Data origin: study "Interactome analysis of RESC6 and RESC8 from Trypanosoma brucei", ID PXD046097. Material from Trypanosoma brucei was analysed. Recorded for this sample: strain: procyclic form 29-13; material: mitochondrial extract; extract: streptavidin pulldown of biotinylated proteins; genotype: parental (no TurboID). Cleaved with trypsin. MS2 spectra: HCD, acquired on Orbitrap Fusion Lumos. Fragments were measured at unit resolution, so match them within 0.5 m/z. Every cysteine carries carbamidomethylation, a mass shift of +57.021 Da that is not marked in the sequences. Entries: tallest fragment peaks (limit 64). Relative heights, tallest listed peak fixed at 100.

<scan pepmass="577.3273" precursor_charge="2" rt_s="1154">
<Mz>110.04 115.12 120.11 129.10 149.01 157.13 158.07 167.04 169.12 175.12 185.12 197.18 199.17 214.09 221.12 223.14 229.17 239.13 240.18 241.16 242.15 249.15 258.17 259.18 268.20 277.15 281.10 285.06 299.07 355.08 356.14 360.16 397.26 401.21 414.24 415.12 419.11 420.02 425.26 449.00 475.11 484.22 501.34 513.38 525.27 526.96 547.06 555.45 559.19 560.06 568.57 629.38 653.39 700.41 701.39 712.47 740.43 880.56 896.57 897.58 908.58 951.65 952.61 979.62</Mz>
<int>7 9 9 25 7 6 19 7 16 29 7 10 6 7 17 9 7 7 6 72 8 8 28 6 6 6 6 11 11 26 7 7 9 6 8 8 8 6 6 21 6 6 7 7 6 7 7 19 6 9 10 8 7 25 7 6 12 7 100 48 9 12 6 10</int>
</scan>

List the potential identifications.
TRPVAQSPAAR, 0.99

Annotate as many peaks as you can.
175.12 y1+, 414.24 y4+, 501.34 y5+, 629.38 y6+, 700.41 y7+, 896.57 y9+, 449.00 y9++, 526.96 y10++, 258.17 b2+, 525.27 b5+, 653.39 b6+, 740.43 b7+, 908.58 b9+, 979.62 b10+, 157.13 y1-H2O+, 158.07 y1-NH3+, 229.17 y2-NH3+, 397.26 y4-NH3+, 484.22 y5-NH3+, 241.16 b2-NH3+, 712.47 a7+, 880.56 a9+, 568.57 parent-H2O++, 701.39 y7+ 13C, 897.58 y9+ 13C